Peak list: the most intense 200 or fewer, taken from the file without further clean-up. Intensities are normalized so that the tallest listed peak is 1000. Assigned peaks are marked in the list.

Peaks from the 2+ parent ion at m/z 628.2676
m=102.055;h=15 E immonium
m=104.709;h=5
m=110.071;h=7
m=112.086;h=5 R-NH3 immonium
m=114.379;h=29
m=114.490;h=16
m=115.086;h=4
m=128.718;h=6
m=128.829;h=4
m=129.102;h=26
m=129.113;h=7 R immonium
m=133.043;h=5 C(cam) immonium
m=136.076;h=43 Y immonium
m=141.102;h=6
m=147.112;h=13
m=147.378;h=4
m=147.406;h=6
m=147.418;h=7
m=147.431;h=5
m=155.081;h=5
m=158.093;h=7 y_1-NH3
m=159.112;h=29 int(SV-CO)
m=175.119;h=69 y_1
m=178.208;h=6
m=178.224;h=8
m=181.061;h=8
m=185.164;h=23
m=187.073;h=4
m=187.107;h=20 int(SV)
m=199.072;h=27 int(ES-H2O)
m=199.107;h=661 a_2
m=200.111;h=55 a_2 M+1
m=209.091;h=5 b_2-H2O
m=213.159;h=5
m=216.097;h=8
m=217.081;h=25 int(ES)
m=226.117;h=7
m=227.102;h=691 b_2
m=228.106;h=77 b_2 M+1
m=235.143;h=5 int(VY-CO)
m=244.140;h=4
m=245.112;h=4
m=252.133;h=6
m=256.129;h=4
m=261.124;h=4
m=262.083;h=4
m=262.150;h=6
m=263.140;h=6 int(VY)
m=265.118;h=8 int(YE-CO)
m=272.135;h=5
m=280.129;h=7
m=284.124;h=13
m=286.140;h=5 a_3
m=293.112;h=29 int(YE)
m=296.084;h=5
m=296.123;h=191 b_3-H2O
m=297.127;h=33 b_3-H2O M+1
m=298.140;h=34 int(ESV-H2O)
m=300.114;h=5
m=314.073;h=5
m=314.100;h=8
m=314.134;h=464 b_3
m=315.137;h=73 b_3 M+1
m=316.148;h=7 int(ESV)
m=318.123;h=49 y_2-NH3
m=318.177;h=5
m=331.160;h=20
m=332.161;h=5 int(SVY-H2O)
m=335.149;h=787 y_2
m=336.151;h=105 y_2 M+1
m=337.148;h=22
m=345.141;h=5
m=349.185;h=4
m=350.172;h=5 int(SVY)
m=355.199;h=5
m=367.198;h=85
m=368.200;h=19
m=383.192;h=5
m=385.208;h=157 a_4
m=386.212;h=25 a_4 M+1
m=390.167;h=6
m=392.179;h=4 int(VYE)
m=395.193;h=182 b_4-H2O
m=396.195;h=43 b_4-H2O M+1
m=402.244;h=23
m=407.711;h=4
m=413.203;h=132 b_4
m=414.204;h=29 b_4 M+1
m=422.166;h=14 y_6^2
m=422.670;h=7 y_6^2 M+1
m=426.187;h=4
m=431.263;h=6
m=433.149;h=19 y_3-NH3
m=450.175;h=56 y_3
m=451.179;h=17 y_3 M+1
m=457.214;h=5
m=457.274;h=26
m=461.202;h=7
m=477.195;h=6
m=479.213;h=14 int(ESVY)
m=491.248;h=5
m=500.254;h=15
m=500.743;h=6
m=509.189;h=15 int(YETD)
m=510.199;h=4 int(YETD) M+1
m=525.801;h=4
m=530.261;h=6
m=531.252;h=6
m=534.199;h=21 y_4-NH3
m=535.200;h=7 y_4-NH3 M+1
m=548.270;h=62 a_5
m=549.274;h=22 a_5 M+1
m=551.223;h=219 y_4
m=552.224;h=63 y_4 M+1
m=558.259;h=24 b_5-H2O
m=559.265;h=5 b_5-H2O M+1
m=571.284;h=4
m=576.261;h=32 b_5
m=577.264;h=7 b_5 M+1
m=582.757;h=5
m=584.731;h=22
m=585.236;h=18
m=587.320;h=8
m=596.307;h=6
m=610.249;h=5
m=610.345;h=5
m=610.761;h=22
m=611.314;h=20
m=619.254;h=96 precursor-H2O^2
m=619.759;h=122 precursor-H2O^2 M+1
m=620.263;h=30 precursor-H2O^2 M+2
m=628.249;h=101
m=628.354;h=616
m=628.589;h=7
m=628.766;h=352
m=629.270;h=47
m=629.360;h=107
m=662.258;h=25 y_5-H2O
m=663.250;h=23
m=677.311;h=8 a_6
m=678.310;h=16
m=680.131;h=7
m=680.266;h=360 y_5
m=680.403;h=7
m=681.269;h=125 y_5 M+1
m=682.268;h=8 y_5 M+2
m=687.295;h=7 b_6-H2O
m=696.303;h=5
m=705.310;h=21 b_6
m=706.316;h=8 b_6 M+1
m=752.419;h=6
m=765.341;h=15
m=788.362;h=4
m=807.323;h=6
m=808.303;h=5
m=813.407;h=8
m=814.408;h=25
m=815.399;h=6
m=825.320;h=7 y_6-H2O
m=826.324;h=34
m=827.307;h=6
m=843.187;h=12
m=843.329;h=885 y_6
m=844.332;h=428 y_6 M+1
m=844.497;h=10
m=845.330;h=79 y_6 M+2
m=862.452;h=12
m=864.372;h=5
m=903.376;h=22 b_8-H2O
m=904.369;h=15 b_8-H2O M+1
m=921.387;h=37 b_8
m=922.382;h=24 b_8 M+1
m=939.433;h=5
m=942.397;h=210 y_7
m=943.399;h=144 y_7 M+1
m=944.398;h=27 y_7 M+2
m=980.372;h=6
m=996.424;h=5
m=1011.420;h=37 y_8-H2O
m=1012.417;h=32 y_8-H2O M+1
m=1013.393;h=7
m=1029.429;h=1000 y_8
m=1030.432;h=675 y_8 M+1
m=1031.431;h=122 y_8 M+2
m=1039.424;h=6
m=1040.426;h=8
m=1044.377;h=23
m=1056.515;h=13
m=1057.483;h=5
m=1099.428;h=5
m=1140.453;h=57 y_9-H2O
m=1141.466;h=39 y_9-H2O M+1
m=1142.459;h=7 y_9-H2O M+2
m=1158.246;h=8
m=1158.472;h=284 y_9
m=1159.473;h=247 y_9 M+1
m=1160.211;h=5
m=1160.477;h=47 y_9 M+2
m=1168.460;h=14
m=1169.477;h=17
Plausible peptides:
- PESVYETDC(cam)R - 0.99
Formula: C51H78N14O21S; Monoisotopic mass: 1254.5187 Da; Intensity explained: 81%; Cleavages seen: 9 of 9

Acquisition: Conditions of this sample: run type: standard; material: synthetic tryptic peptide pool. Instrument: Orbitrap Fusion ETD (fragmentation by HCD). Sample: chemically synthesised peptides.